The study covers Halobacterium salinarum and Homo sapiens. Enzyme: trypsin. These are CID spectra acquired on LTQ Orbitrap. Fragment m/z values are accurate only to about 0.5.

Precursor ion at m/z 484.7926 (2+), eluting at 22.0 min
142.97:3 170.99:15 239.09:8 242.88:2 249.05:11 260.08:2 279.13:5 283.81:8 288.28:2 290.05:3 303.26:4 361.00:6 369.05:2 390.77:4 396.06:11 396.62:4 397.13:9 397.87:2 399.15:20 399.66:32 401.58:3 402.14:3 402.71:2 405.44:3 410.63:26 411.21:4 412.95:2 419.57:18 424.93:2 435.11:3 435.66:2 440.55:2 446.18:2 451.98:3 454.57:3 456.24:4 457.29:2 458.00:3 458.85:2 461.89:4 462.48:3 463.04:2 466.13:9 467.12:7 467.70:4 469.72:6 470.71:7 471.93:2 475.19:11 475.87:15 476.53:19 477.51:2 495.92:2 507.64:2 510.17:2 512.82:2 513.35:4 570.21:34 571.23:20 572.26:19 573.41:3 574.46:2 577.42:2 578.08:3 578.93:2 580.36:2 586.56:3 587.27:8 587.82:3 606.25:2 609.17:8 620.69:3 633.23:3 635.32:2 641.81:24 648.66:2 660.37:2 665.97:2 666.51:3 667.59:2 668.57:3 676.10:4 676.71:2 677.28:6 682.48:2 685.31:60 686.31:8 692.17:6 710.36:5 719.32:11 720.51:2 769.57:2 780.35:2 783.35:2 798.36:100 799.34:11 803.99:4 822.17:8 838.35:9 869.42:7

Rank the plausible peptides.
VAIDGPIGVK, probability 99%

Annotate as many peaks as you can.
[(142.97, "a2"), (170.99, "b2"), (399.15, "b4"), (399.66, "y8²⁺"), (456.24, "b5"), (475.87, "p-H2O²⁺"), (570.21, "y6"), (685.31, "y7"), (686.31, "y7+i"), (798.36, "y8"), (799.34, "y8+i"), (869.42, "y9")]

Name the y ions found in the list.
y6, y7, y8 and y9.

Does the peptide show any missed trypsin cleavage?
No.